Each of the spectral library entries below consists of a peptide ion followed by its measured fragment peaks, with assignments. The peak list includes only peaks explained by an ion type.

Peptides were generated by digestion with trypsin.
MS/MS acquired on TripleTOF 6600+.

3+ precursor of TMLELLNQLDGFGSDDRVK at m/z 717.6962
205.0994/39 [a2]
233.0970/83 [b2]
402.2771/11 [y3]
475.2280/17 [b4]
776.3892/44 [y7]
838.9434/56 [y15^2+]
980.4713/39 [y9]
1077.5045/17 [y10-18]
1095.4941/28 [y10]
1208.5757/22 [y11]
1433.6530/17 [y13-17]
1450.6887/25 [y13]
1805.9102/28 [y16]
1918.9905/100 [y17]
Est. probability: 99%

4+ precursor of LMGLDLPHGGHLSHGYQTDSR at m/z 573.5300
110.0712/6 [imm H]
143.1165/6 [int(GL-28)]
171.1130/8 [int(GL)]
217.1372/75 [a2]
245.1302/22 [b2]
262.1510/63 [y2]
286.1403/37 [int(GLD)]
302.1520/10 [b3]
525.7440/6 [y9^2+]
530.2695/6 [b5]
550.2631/14 [y15^3+]
588.2830/1 [y5-18]
606.2905/8 [y5]
626.2892/6 [y17^3+]
769.3508/11 [y6]
816.3789/11 [y15-17^2+]
826.3667/32 [y7]
963.4224/7 [y8]
1015.4662/6 [b19^2+]
1050.4617/7 [y9]
1414.6440/22 [y13]
1551.7021/14 [y14]
1648.7566/70 [y15]
1761.8409/6 [y16]
1876.8571/8 [y17]
2046.9708/100 [y19]
2178.0112/29 [y20]
Est. probability: 99%